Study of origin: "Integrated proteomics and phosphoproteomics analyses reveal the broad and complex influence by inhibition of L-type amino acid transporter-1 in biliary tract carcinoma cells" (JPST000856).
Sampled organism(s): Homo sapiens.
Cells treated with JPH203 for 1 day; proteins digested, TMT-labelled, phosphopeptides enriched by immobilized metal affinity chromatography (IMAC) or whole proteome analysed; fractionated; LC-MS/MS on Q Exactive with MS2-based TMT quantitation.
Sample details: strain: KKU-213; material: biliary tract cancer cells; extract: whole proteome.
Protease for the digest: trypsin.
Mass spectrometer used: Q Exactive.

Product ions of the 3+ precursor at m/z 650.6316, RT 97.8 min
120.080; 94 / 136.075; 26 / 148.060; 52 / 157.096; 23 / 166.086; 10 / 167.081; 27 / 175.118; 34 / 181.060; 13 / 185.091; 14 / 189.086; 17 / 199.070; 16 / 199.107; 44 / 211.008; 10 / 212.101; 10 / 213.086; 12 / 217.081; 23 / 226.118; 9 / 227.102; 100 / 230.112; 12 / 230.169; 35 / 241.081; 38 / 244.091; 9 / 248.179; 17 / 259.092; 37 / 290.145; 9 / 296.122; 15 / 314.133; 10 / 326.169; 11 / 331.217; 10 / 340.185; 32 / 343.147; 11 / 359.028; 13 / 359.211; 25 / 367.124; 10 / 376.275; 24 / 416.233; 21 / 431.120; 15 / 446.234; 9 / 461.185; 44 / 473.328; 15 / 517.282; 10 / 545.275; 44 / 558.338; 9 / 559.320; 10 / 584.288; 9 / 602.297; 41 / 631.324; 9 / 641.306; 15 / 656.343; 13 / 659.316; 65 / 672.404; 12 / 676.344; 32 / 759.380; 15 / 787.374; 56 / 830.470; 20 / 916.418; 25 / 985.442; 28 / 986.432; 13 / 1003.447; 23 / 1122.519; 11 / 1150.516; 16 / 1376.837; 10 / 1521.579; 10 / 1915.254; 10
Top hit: (+229.16)-EGEGGQESFPELPSEE (99%)
PTMs: a TMT 6/10/11-plex tag on the N-terminus
Elemental formula: C80[13C]4H125N18[15N]O34
Theoretical neutral mass: 1948.8741 Da
Precursor mass error: -0.6 ppm
Explained intensity: 69%
Protein match: Protein Niban 1 (NIBAN1, Q9BZQ8)
Species: Homo sapiens
Order taken from the database: P10-L12, P13-E15
Peak annotations: y(1) 148.060, y(4) 461.185, b(1) 359.211, b(2) 416.233, b(3) 545.275, b(4) 602.297, b(5) 659.316, b(6) 787.374, b(7) 916.418, b(8) 1003.447, b(9) 1150.516, y(2)-H2O 259.092, b(4)-H2O 584.288, b(5)-H2O 641.306, b(8)-H2O 985.442, a(1) 331.217, a(3) 517.282, a(5) 631.324, a(6) 759.380, a(9) 1122.519, int(PS-CO) 157.096, int(PS-H2O) 167.081, int(PS) 185.091, int(ES-CO) 189.086, int(ES-H2O) 199.070, int(PE-CO) 199.107, int(ES) 217.081, int(PE) 227.102, int(GEG) 244.091, int(PSE-H2O) 296.122, int(PSE) 314.133, int(PEL) 340.185, immonium F 120.080, tag ion 230.169